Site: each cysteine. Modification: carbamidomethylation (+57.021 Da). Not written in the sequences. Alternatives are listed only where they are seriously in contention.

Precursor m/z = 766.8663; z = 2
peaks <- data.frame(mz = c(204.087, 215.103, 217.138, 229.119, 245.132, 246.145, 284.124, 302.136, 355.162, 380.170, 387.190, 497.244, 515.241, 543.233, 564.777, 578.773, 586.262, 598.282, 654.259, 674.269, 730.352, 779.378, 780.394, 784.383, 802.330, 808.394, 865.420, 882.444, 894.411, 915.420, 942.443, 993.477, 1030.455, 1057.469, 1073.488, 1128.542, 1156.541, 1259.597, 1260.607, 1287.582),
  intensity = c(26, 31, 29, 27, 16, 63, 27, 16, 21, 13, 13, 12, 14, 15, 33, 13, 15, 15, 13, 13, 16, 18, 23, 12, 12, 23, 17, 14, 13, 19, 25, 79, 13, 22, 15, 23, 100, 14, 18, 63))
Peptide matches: {"VDSALQGHGQYMLN": "very strong, 99%"}
Modifications: none
Elemental formula: C65H101N19O22S
Calculated mass: 1531.7089 Da
Mass error: +5.9 ppm
Bonds covered: 7 of 13
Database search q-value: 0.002
Specificity: one end was not made by the enzyme
Stretches of unproven order: V1-D2, A4-H8, L13-N14
Peak annotations: y2 (246.15); b2 (215.10); b3 (302.14); b8 (808.39); b9 (865.42); b10 (993.48); b10^2 (497.24); b11 (1156.54); b11^2 (578.77); b12 (1287.58); y2-NH3 (229.12); b3-H2O (284.12); b4-H2O (355.16); a11 (1128.54); internal-ML-CO (217.14); internal-ML (245.13); internal-QGHG (380.17); internal-DSAL (387.19)

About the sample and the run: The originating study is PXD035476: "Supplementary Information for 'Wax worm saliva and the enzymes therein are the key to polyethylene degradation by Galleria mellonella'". The origin of the sample is Galleria mellonella. The sample: material: saliva; time: larva; medium: beeswax. The proteins were cleaved with trypsin. MS/MS acquired on Q Exactive HF.